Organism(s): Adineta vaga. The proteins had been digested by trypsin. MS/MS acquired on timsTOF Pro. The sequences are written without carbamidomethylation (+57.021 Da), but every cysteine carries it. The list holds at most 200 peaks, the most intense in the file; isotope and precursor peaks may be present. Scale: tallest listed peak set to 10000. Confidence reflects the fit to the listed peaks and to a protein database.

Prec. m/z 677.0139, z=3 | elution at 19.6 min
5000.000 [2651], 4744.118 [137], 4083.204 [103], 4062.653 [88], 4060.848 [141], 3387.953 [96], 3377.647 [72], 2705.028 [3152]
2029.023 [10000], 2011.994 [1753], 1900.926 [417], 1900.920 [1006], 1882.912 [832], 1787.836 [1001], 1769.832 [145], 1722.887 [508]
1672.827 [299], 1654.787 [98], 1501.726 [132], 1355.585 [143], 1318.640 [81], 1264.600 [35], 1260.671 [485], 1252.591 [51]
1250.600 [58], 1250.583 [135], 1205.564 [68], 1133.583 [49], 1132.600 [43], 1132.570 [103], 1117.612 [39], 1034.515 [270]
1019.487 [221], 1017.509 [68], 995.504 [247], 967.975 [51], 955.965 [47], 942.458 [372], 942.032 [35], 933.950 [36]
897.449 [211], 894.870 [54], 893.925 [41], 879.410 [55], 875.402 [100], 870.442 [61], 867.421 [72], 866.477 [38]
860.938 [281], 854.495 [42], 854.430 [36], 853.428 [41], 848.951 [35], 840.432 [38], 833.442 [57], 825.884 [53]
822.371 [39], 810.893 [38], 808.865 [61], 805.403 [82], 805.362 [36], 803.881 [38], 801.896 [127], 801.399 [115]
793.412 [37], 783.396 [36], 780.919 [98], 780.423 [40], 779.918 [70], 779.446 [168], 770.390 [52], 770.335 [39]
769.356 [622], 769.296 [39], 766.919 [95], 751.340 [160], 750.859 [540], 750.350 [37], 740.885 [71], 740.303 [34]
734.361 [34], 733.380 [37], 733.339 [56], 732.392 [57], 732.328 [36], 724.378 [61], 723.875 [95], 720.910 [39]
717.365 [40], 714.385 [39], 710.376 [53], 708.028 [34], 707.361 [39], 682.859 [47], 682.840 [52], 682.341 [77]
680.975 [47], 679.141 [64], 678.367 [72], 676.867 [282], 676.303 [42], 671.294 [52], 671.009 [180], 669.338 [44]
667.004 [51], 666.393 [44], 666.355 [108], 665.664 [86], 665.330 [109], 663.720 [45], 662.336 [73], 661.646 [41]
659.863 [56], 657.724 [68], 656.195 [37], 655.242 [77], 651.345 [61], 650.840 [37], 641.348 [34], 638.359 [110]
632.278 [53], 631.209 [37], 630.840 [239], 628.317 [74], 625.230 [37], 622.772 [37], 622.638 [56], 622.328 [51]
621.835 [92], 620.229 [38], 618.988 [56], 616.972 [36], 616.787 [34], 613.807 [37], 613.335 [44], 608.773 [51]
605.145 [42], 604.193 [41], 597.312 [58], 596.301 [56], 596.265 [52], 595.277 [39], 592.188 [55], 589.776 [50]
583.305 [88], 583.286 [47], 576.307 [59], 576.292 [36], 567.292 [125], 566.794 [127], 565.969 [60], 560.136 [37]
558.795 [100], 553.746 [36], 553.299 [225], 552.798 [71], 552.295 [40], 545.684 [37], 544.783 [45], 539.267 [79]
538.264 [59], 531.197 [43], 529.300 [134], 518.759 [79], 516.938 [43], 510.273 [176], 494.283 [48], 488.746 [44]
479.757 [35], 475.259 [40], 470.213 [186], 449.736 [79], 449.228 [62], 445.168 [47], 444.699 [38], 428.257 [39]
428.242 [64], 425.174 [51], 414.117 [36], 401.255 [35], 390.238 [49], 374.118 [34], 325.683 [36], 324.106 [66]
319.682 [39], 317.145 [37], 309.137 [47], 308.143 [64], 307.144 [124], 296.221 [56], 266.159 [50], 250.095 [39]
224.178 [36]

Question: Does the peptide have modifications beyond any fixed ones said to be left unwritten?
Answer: Nope.

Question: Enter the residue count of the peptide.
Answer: 17 residues.

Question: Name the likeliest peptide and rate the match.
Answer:
  KLDTAHLSEHKGEIYCK - 99%

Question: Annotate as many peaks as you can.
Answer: 2029.02 is parent; 1900.92 is y16; 1787.84 is y15; 1882.91 is b16; 769.36 is y6; 750.86 is y12++; 1722.89 is b15; 1260.67 is b11; 942.46 is y16-NH3++; 1672.83 is y14; 1034.52 is y8; 995.50 is b9; 630.84 is b11++; 897.45 is y7; 470.21 is y3; 671.01 is parent-H2O+++; 779.45 is b7; 751.34 is y6-H2O; 1769.83 is y15-H2O; 1250.58 is y10; 529.30 is b5; 566.79 is b10++; 567.29 is b10++ 13C; 307.14 is y2; 638.36 is a6; 666.36 is b6; 1132.57 is b10; 1654.79 is y14-H2O; 723.88 is b13++; 621.84 is b11-H2O++; 682.34 is y11++; 449.23 is y7++; 724.38 is b13++ 13C; 682.84 is y11++ 13C; 622.33 is b11-NH3++; 1133.58 is b10 13C; 583.29 is y4; 853.43 is b15-NH3++; 866.48 is b8; 650.84 is b12-NH3++; 224.18 is b2-H2O; 616.79 is y10-H2O++